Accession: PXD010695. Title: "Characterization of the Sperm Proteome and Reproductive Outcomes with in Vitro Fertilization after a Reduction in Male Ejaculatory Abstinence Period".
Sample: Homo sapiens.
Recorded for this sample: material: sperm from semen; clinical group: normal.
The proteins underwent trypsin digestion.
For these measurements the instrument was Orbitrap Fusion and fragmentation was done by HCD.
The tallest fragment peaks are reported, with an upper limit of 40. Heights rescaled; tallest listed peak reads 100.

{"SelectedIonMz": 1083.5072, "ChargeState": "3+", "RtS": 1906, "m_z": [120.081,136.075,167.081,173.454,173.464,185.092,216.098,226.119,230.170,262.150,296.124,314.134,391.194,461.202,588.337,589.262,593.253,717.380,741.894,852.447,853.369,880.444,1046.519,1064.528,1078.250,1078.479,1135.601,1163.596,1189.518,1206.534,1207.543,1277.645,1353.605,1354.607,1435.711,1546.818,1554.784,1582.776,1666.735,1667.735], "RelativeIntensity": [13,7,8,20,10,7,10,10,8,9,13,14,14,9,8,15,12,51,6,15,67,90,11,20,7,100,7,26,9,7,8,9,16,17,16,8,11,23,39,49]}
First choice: (tmt)-LGGMEYPSVNTGFPSEFQPQPYSDESR
Probability: 0.99
Competing matches: n/a
PTMs: a TMT 6/10/11-plex tag on the N-terminus
Chemical formula: C141[13C]4H211N34[15N]O48S
Bonds covered: 15 of 26
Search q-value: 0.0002
Protein's organism: Homo sapiens
Observed mass: 3247.500 Da
Residues whose order the peaks leave open: L1-M4, P7-S8, T11-G12, P14-E16, P19-Q20, P21-Y22, S23-D24, S26-R27
Assignments: 120.081 -> imm(F), 136.075 -> imm(Y), 167.081 -> int(PS-H2O), 185.092 -> int(PS), 216.098 -> int(NT), 226.119 -> int(QP), 230.170 -> tag ion, 262.150 -> y2, 296.124 -> int(PSE-H2O), 314.134 -> int(PSE), 391.194 -> y3, 461.202 -> int(FPSE), 588.337 -> b4, 589.262 -> int(PSEFQ), 593.253 -> y5, 717.380 -> b5, 852.447 -> a6, 853.369 -> y7, 880.444 -> b6, 1046.519 -> b8-H2O, 1064.528 -> b8, 1078.479 -> y9, 1135.601 -> a9, 1163.596 -> b9, 1189.518 -> y10-NH3, 1206.534 -> y10, 1207.543 -> y10 isotope, 1277.645 -> b10, 1353.605 -> y11, 1354.607 -> y11 isotope, 1435.711 -> b12, 1554.784 -> a13, 1582.776 -> b13, 1666.735 -> y14, 1667.735 -> y14 isotope